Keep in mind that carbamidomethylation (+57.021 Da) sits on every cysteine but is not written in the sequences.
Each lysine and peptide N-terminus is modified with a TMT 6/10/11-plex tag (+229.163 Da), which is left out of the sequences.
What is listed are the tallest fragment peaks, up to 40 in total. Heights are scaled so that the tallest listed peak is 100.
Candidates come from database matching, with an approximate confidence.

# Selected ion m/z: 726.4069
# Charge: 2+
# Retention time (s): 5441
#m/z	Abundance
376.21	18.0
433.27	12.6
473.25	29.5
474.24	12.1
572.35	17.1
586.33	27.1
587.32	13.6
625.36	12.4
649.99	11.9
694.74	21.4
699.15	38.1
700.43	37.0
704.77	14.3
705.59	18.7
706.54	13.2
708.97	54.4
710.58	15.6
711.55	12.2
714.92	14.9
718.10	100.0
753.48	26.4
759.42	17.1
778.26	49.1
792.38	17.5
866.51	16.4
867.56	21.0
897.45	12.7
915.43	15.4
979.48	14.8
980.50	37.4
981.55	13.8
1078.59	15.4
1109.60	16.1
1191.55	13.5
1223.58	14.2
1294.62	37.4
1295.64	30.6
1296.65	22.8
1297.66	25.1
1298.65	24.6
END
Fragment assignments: 473.25 b2 | 474.24 b2 13C | 586.33 b3 | 587.32 b3 13C | 625.36 y5 | 753.48 y6 | 866.51 y7 | 897.45 b6-NH3 | 979.48 y8
Best candidate: NEIIQSYLSR (90%)
Modifications: only the fixed ones
Precursor error: +0.7 ppm
Share of listed intensity explained: 18%
Bond coverage: 4 of 9
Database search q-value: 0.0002
Protein match: Mediator of RNA polymerase II transcription subunit 26 (MED26, O95402)
Taxon: Homo sapiens
Observed mass: 1450.799 Da

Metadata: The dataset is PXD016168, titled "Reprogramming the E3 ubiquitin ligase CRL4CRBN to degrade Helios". The biological material was derived from Homo sapiens. The sample: run type: fraction series; strain: Jurkat; material: cells; health: T-cell acute lymphoblastic leukemia cell line; time: 4 hours; tmt channels: vehicle (DMSO) x3, ALV1 1 µM, ALV2 1 µM; fraction: 4. Protease used: trypsin. The fragmentation method was CID, and the measurements were made on Orbitrap Fusion Lumos. Expect fragment mass errors of up to 0.5 m/z.